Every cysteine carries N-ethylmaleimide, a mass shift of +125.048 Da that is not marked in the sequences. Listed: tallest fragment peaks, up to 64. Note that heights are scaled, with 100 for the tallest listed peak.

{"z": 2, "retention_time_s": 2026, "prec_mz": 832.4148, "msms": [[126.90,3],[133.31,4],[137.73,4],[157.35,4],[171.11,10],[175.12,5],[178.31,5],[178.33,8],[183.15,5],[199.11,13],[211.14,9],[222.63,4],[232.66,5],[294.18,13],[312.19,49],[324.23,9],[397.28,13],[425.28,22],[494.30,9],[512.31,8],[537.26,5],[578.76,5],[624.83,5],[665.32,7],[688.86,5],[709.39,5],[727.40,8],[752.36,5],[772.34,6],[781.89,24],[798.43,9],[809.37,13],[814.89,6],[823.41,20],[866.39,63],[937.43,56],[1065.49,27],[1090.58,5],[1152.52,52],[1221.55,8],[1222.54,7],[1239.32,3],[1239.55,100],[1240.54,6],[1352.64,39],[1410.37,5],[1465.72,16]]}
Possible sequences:
- TPLLSSQAGGSGASSTSR | almost certain, 99%
PTMs: none
Molecular formula: C66H114N22O28
Mass error: -1.3 ppm
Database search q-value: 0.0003
Precursor neutral mass: 1662.815 Da
Peak identities: 1239.55 -> y14, 866.39 -> y10, 937.43 -> y11, 1152.52 -> y13, 312.19 -> b3, 1352.64 -> y15, 1065.49 -> y12, 781.89 -> y17^2+, 425.28 -> b4, 823.41 -> p-H2O^2+, 1465.72 -> y16, 809.37 -> y9, 294.18 -> b3-H2O, 199.11 -> b2, 397.28 -> a4, 171.11 -> a2, 211.14 -> internal PL, 494.30 -> b5-H2O, 324.23 -> internal PLL, 798.43 -> b8, 512.31 -> b5, 727.40 -> b7, 1221.55 -> y14-H2O, 665.32 -> y7, 1222.54 -> y14-NH3, 752.36 -> y8, 537.26 -> y5, 175.12 -> y1, 709.39 -> b7-H2O, 183.15 -> internal PL-CO

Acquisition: Organisms in this study: Yarrowia lipolytica and Rhodotorula toruloides. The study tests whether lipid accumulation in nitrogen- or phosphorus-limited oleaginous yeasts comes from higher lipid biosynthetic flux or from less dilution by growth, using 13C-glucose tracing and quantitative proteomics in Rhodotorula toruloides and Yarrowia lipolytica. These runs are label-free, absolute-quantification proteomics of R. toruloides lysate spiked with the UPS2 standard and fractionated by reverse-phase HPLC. Sample details: strain: IFO0880; material: cells; method: label-free data-dependent acquisition, Orbitrap Fusion Lumos. Digest: trypsin. Fragmentation technique: HCD.